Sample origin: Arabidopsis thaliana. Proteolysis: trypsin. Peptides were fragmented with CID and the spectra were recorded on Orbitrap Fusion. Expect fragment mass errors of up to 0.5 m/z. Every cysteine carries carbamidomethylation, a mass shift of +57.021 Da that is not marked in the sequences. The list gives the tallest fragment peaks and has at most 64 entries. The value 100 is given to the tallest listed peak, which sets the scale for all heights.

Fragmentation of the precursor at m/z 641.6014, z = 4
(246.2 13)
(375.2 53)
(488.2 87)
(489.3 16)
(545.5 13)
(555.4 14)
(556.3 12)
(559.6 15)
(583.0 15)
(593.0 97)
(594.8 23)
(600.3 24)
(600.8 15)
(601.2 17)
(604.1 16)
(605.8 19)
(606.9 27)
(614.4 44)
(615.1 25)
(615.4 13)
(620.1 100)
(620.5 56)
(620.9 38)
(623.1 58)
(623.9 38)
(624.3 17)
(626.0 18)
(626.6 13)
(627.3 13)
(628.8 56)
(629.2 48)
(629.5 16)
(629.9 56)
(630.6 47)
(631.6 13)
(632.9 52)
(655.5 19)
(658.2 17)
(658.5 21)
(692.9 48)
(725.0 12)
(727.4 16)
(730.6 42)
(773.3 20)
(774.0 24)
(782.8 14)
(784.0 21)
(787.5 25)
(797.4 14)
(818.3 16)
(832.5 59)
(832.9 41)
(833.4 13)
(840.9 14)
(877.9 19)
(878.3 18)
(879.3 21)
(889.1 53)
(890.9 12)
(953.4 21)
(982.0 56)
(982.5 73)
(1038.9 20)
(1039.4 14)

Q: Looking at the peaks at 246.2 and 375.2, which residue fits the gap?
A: The separation is 129.0, consistent with glutamate (E) at residue mass 129.0.

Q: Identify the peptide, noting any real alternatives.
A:
1. FVLEHVEEKNVEPLLEGLLEAR (99%)

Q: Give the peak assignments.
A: y2 at 246.2 | y3 at 375.2 | y4 at 488.2 | y11++ at 620.5 | y6 at 658.5 | b12++ or y13++ at 727.4 | b19+++ at 730.6 | y7 at 787.5 | b21+++ at 797.4 | b14++ at 832.5 | b15++ at 889.1 | b16++ at 953.4 | b17++ at 982.0 | b18++ at 1038.9